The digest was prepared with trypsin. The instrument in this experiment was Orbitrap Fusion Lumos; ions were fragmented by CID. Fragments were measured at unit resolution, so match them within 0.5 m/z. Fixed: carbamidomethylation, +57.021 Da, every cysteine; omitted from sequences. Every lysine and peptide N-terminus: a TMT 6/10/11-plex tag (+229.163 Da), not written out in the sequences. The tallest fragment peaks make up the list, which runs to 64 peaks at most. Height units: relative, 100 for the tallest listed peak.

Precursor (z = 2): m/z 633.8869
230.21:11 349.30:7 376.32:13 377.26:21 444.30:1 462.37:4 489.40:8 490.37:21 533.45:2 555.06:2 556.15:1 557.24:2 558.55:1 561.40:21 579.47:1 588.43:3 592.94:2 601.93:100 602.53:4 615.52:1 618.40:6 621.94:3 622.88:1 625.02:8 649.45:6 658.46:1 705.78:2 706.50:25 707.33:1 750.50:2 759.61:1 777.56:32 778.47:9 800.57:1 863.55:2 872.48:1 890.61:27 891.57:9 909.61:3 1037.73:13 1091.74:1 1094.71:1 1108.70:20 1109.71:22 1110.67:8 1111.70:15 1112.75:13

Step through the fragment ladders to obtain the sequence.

The precursor m/z of 633.8869 at charge 2+ translates to a neutral mass of 1265.759 Da.

y series (read from the C-terminus; start 19.018, water plus a proton):
y1 376.32: +357.30 = K(+229.16)
y2 489.40: +113.08 = L/I
y3 649.45: +160.05 = C(+57.02)
y4 706.50: +57.05 = G
y5 777.56: +71.06 = A
y6 890.61: +113.05 = L/I
Delta (MH+ - last y): 376.16 = F with the terminal +229.16

b ions in order from the N-terminus, measured from a proton (1.007):
b1 377.26: +376.25 = F with the terminal +229.16
b2 490.37: +113.11 = L/I
b3 561.40: +71.03 = A
b4 618.40: +57.00 = G
b5 778.47: +160.07 = C(+57.02)
b6 891.57: +113.10 = L/I
Last b ion to whole peptide (MH+, less water): 357.19 = K(+229.16)

Matched to FLAGCLK, 1265.757 Da calc. The mass differences alone cannot distinguish L from I.

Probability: 0.99
Fragment assignments: 349.30 (a(1)), 376.32 (y(1)), 377.26 (b(1)), 462.37 (a(2)), 489.40 (y(2)), 490.37 (b(2)), 533.45 (a(3)), 561.40 (b(3)), 618.40 (b(4)), 625.02 (prec-H2O²⁺), 649.45 (y(3)), 706.50 (y(4)), 707.33 (y(4) isotope), 777.56 (y(5)), 778.47 (b(5)), 863.55 (a(6)), 890.61 (y(6)), 891.57 (b(6))